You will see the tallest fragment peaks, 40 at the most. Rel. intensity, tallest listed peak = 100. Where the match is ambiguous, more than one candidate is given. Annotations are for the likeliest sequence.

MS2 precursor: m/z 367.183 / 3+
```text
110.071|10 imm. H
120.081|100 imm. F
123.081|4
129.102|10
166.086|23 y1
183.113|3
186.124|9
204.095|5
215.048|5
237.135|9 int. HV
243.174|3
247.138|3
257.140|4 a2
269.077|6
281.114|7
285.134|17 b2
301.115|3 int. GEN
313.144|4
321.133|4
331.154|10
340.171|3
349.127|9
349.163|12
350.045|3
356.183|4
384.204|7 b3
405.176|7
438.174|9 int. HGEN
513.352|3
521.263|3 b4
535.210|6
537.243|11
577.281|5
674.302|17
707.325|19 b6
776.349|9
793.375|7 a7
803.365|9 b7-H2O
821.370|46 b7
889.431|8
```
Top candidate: FHVHGENLF
Confidence: 99%
Modified residues: none
Elemental formula: C52H70N14O13
Monoisotopic mass: 1098.5247 Da
Explained intensity: 61%
Bonds covered: 6 of 8
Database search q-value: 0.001
From protein: Integrin alpha-E (ITGAE, P38570)
Location: 991-999
Taxon: Homo sapiens
Residues whose order the peaks leave open: F1-H2, G5-E6

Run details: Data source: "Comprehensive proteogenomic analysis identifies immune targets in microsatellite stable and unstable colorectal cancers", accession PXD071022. Sample: Homo sapiens. Sample conditions: material: primary tumor tissue (colon); clinical group: colorectal adenocarcinoma; extract: HLA class I peptides (W6/32 immunoprecipitation). The experiment did not involve protease digestion of the sample. Tandem mass spectra were obtained on Orbitrap Ascend.